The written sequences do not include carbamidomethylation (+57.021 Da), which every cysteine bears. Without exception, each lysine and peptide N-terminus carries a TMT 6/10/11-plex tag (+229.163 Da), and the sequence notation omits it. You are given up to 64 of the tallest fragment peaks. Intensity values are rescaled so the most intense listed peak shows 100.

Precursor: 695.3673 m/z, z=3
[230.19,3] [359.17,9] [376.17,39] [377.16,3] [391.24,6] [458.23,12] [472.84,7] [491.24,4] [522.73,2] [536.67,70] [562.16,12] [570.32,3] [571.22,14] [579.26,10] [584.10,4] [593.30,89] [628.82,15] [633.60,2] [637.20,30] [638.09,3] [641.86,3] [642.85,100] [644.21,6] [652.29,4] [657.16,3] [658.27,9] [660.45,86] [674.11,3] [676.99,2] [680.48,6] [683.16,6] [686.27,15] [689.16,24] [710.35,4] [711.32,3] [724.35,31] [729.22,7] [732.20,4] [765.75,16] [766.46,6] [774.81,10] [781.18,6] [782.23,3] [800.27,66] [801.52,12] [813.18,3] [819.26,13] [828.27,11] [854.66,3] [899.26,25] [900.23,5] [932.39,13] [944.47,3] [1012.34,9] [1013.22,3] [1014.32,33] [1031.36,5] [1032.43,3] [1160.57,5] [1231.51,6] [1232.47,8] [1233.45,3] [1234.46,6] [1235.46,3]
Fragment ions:
m/z 376.17: y1 +K
m/z 637.20: y3 +TC
m/z 800.27: y4 +Y
m/z 899.26: y5 +V
m/z 1012.34: y6 +L
m/z 571.22: y7^2+ +Q
m/z 652.29: y8^2+ +Y
m/z 458.23: b2 +VE
m/z 644.21: b4 +AD
m/z 781.18: b5 +H
m/z 391.24: b5^2+
m/z 944.47: b6 +Y
m/z 472.84: b6^2+
m/z 536.67: b7^2+ +Q
m/z 593.30: b8^2+ +L
m/z 642.85: b9^2+ +V
m/z 724.35: b10^2+ +Y
m/z 774.81: b11^2+ +T
m/z 359.17: y1-NH3
m/z 765.75: b11-H2O^2+
m/z 562.16: y7-NH3^2+ or y7-H2O^2+
m/z 689.16: precursor-H2O^3+
m/z 377.16: y1 isotope
m/z 638.09: y3 isotope
m/z 900.23: y5 isotope
m/z 1013.22: y6 isotope
ID: VEADHYQLVYTCK (99%)
Modified residues: only the fixed ones | Chemical formula: C88[13C]8H148N20[15N]2O27S | Error: -0.6 ppm | Explained intensity: 65% | Cleavages seen: 10 of 12 | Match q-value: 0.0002 | Protein: DNL-type zinc finger protein (Dnlz, Q9D113) | Location: 68-80 | Measured neutral mass: 2083.080 Da

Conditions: In terms of species, the sample is from Mus musculus. Protease used: trypsin. Tandem mass spectra were obtained by CID. Fragment masses are of low resolution, good to about 0.5 m/z.